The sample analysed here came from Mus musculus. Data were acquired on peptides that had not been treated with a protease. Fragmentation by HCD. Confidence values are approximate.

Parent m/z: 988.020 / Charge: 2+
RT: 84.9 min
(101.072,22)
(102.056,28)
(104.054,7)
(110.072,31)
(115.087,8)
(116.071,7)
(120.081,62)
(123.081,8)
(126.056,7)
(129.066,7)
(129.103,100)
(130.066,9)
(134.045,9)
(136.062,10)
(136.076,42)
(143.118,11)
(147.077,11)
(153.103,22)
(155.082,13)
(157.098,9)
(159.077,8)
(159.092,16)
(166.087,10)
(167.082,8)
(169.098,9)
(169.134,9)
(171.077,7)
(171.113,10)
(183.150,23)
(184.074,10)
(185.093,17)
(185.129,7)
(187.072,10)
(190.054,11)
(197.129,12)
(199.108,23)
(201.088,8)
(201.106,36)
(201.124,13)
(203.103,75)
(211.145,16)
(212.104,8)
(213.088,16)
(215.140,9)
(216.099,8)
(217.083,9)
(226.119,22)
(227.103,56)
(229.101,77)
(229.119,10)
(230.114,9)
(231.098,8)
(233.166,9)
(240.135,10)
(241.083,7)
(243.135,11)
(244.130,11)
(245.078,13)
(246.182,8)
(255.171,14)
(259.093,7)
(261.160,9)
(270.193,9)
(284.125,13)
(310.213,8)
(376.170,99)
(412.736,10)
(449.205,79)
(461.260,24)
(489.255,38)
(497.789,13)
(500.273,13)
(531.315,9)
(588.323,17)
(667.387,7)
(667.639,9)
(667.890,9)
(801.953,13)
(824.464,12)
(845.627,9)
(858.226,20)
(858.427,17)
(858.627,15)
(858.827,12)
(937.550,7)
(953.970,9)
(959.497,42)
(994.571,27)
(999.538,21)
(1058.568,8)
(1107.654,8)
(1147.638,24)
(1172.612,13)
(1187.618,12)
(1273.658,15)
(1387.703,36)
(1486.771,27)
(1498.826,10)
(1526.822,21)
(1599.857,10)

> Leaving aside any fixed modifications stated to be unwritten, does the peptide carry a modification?
No modification to report.

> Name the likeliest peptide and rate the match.
  PMFIVNTNVPRASVPEGF, firm

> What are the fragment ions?
102.056 -> immonium E, 104.054 -> immonium M, 120.081 -> immonium F, 166.087 -> y1, 201.106 -> a2, 229.101 -> b2, 284.125 -> PEG internal, 376.170 -> b3, 449.205 -> y4, 461.260 -> a4, 489.255 -> b4, 588.323 -> b5, 959.497 -> y9, 1058.568 -> y10, 1172.612 -> y11, 1273.658 -> y12, 1387.703 -> y13, 1486.771 -> y14, 1498.826 -> a14, 1526.822 -> b14, 1599.857 -> y15

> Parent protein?
Macrophage migration inhibitory factor (Mif, P34884), residues 2 to 19.

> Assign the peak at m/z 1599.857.
m/z 1599.857: y15, the last 15 residues (IVNTNVPRASVPEGF), charge 1+.

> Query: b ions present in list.
b2, b3, b4, b5 and b14.

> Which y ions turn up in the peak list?
y1, y4, y9, y10, y11, y12, y13, y14 and y15.